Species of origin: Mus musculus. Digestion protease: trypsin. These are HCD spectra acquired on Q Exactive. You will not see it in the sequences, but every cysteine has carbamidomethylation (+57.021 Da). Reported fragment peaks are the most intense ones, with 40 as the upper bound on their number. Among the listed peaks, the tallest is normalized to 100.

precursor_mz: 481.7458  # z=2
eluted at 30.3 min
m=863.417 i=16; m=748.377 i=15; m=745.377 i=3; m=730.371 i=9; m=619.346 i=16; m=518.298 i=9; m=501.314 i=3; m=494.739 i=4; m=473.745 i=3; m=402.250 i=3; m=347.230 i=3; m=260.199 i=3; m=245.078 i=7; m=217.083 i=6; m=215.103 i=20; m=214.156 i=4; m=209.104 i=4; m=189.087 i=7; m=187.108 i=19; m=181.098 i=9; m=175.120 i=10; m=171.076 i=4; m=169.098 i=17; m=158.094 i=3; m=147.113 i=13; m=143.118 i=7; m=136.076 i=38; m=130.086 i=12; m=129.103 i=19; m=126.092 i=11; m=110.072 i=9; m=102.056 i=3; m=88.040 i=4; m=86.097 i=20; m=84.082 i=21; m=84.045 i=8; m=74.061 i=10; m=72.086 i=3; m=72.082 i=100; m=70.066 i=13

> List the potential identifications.
VDETGNSLK (prob. 99%)

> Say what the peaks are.
72.082: imm(V)
84.082: imm(K-NH3)
86.097: imm(L/I)
215.103: b2
187.108: a2
129.103: y1-H2O
863.417: y8
619.346: y6
748.377: y7
147.113: y1
130.086: y1-NH3
74.061: imm(T)
518.298: y5
730.371: y7-H2O
84.045: imm(E-H2O)
245.078: int(DE)
217.083: int(DE-CO)
88.040: imm(D)
347.230: y3
260.199: y2
102.056: imm(E)

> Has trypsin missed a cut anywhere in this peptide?
No.